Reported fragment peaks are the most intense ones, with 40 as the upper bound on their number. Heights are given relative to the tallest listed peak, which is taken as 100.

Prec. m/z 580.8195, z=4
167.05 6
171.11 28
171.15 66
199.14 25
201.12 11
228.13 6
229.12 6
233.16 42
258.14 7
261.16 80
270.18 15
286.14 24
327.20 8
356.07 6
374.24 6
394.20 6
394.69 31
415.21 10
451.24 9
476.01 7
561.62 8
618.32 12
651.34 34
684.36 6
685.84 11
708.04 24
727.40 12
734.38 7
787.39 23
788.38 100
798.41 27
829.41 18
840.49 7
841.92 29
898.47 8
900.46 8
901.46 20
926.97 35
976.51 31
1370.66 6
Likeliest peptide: VVAVVGISPKPERPSYYTTEK
Estimated confidence: strong
Calculated monoisotopic mass: 2319.2474 Da | Precursor error: +0.6 ppm | Bonds covered: 9 of 20 | Protein: CoA-binding domain-containing protein (aq_1869, O67717) | Location: 19-39 | Species: Aquifex aeolicus | Neutral mass: 2319.249 Da
Fragment assignments:
167.05 6 none
171.11 28 VA internal
171.15 66 a2
199.14 25 b2
201.12 11 IS internal
228.13 6 none
229.12 6 none
233.16 42 none
258.14 7 y2-H2O
261.16 80 none
270.18 15 b3
286.14 24 none
327.20 8 AVVG internal
356.07 6 none
374.24 6 none
394.20 6 none
394.69 31 none
415.21 10 none
451.24 9 none
476.01 7 none
561.62 8 y14(3+)
618.32 12 y16(3+)
651.34 34 y17(3+)
684.36 6 y18(3+)
685.84 11 y11(2+)
708.04 24 y19(3+)
727.40 12 none
734.38 7 none
787.39 23 none
788.38 100 none
798.41 27 y13(2+)
829.41 18 none
840.49 7 b16(2+)
841.92 29 y14(2+)
898.47 8 y15(2+)
900.46 8 none
901.46 20 none
926.97 35 y16(2+)
976.51 31 y17(2+)
1370.66 6 y11

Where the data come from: The sample was taken from Aquifex aeolicus. Recorded for this sample: strain: VF5; material: cells; medium: SME mineral medium with thiosulfate under H2/CO2; time: late exponential phase; extract: total protein extract (5% SDS), S-Trap digestion. Proteolysis: trypsin. Recorded with HCD fragmentation (instrument: Q Exactive).